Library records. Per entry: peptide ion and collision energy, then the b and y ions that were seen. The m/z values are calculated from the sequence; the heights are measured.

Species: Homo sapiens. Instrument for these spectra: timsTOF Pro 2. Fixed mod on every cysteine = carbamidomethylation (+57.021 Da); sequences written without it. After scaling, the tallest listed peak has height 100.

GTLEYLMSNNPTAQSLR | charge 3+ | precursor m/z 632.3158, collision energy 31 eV
338.1928 9 y6^2
375.2350 46 y3
386.7192 82 y7^2
401.2031 55 b4
500.7621 60 y9^2
503.2936 59 y4
564.2664 77 b5
574.3307 62 y5
609.7984 75 y11^2
666.3405 59 y12^2
675.3784 85 y6
677.3505 40 b6
772.4312 100 y7
886.4741 47 y8
895.4230 43 b8
1087.5491 50 y10
1218.5896 47 y11

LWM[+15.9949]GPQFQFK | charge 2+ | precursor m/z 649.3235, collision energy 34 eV
300.1707 31 b2
422.2398 72 y3
447.2061 100 b3
504.2275 32 b4
569.3082 20 y4
601.2803 32 b5
794.4196 14 y6
851.4410 91 y7
876.4073 35 b7
998.4764 40 y8

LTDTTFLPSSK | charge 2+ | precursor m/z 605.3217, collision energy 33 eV
215.1390 8 b2
234.1448 7 y2
321.1768 8 y3
330.1660 9 b3
418.2296 81 y4
431.2137 10 b4
531.3137 51 y5
532.2613 16 b5
678.3821 100 y6
679.3297 20 b6
779.4298 43 y7
792.4138 5 b7
880.4775 12 y8
889.4666 9 b8
995.5044 83 y9
1096.5521 28 y10

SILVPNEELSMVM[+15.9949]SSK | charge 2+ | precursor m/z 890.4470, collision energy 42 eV
314.2074 100 b3
413.2758 94 b4
510.3286 52 b5
567.2807 76 y5
785.3532 38 y7
882.4567 44 b8
898.4373 26 y8
1027.4799 48 y9
1082.5729 14 b10
1156.5225 55 y10
1367.6182 87 y12

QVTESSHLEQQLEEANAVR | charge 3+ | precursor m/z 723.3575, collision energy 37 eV
345.2245 46 y3
451.2405 59 y8^2
459.2674 50 y4
515.2698 51 y9^2
530.3045 55 y5
570.2700 42 b10^2
659.3471 42 y6
690.8413 54 b12^2
788.3897 65 y7
812.4079 12 y14^2
855.9239 39 y15^2
901.4738 16 y8
970.9691 100 y17^2
997.4767 16 b18^2
1011.4742 26 b9
1029.5323 22 y9
1157.5909 17 y10
1286.6335 24 y11

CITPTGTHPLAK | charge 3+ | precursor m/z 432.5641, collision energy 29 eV
412.7349 12 y8^2
428.2867 100 y4
461.2613 70 y9^2
483.2291 77 b9^2
565.3456 70 y5
575.2897 54 b11^2
723.4148 52 y7
824.4625 33 y8
921.5153 56 y9

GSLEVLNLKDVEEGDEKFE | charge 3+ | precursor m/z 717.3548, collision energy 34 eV
295.1288 55 y2
387.1874 66 b4
423.2238 33 y3
486.2558 75 b5
535.2980 81 b10^2
552.2664 54 y4
662.7988 100 y11^2
667.2933 45 y5
724.3148 84 y6
776.3623 70 y13^2
826.4669 71 b8
832.9043 81 y14^2
853.3574 23 y7
882.4385 68 y15^2
946.9598 76 y16^2
982.4000 54 y8
1069.5887 66 b10